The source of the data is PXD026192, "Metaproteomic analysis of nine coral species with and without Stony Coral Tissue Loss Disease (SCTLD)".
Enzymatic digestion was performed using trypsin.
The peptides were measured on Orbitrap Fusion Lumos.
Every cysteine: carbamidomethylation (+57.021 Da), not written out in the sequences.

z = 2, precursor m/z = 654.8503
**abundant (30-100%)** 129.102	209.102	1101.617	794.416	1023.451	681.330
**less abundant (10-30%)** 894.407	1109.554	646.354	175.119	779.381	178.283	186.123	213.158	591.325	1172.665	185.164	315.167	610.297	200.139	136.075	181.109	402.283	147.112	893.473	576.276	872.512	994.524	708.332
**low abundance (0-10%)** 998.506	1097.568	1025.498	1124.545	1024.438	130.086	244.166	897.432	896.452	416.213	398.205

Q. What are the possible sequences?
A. AKN[+0.9840]TVIATGGYGR
Confidence: 99%

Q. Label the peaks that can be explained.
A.
| m/z | ion |
|---|---|
| 136.075 | Imm-Y |
| 175.119 | y1 |
| 200.139 | b2 |
| 315.167 | b3 |
| 398.205 | b4-H2O |
| 416.213 | b4 |
| 610.297 | y6 |
| 681.330 | y7 |
| 794.416 | y8 |
| 893.473 | y9 |
| 994.524 | y10 |
| 1109.554 | y11 |

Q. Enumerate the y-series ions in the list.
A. y1, y6, y7, y8, y9, y10 and y11.

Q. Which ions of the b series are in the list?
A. b2, b3 and b4.